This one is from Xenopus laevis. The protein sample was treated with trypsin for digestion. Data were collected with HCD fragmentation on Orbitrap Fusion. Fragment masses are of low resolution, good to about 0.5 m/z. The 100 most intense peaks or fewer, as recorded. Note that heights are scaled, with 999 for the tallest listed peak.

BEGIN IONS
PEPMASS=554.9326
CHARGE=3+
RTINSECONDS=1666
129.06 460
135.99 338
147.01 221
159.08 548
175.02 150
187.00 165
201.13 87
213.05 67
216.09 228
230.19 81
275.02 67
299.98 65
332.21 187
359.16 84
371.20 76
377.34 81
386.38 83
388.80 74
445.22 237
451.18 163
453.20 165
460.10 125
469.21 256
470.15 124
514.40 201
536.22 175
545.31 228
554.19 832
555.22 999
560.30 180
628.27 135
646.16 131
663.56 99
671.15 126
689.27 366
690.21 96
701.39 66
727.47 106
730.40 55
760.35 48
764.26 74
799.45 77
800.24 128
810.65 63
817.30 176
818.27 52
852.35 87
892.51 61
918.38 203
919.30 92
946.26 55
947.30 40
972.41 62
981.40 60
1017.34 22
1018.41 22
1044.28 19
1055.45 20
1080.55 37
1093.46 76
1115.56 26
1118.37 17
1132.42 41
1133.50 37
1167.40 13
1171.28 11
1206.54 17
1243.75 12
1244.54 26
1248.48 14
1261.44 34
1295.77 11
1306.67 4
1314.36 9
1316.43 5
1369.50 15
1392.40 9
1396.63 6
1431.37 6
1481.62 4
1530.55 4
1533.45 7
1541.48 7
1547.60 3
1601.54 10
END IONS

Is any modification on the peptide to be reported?
No reportable modification.

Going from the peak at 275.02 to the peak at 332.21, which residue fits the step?
The step is 57.19; glycine (G) has residue mass 57.02 and matches it.

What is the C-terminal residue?
The residue is lysine (K).

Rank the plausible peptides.
SVTNEDVTQEDLGGAK (high, 99%)

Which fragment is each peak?
129.06 is y(1)-H2O, 147.01 is y(1), 159.08 is a(2), 187.00 is b(2), 201.13 is y(2)-NH3, 275.02 is y(3), 332.21 is y(4), 445.22 is y(5), 451.18 is y(9)-NH3²⁺ or y(9)-H2O²⁺, 460.10 is y(9)²⁺, 560.30 is y(6), 628.27 is b(6)-H2O, 646.16 is b(6), 689.27 is y(7), 690.21 is y(7) M+1, 817.30 is y(8), 818.27 is y(8) M+1, 918.38 is y(9), 919.30 is y(9) M+1, 1017.34 is y(10), 1132.42 is y(11), 1133.50 is y(11) M+1, 1244.54 is y(12)-NH3, 1261.44 is y(12)

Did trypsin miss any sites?
Zero missed sites.

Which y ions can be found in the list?
y1, y3, y4, y5, y6, y7, y8, y9, y10, y11 and y12.

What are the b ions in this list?
b2 and b6.

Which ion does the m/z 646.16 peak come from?
m/z 646.16 is due to b(6), that is, the first 6 residues (SVTNED), charge 1+.